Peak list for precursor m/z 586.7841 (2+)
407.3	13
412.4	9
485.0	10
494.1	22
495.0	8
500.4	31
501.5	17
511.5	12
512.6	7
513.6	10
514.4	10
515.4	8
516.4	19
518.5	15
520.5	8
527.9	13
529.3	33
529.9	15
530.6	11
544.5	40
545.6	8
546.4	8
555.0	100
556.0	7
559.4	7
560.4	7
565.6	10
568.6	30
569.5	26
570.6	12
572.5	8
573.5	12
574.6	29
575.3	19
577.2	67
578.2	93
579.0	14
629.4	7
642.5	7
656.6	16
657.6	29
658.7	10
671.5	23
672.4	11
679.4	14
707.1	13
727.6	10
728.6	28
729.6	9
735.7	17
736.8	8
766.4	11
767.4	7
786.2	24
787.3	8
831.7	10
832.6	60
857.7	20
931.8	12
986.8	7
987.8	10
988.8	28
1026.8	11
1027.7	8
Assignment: DAEEAIHM[+15.9949]IK
Confidence: 0.99
Lower-ranked matches: none
Modified residues: oxidation on M8; Formula: C49H81N13O18S; Calculated monoisotopic mass: 1171.5543 Da; Precursor error: -0.6 ppm; Backbone bonds with an ion: 7 of 9; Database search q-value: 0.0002; Observed mass: 1171.554 Da
What each peak is:
ion	m/z
y3	407.3
y8²⁺	494.1
b5	516.4
y9²⁺	529.3
y4	544.5
y4+i	545.6
precursor-H2O²⁺	578.2
b6	629.4
y5	657.6
y5+i	658.7
y6	728.6
y6+i	729.6
y7	857.7
y8	986.8

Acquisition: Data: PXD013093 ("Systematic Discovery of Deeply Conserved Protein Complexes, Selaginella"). The material is from Selaginella moellendorffii. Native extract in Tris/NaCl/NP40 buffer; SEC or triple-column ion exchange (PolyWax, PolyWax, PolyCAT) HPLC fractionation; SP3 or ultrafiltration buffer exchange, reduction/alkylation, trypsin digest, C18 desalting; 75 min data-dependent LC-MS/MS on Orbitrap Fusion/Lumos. Recorded for this sample: run type: fraction series; material: green tissue; extract: native protein extract, size exclusion chromatography; fraction: SEC fraction 23. The digesting enzyme was trypsin. Tandem mass spectra were obtained on Orbitrap Fusion Lumos. Expect fragment mass errors of up to 0.5 m/z.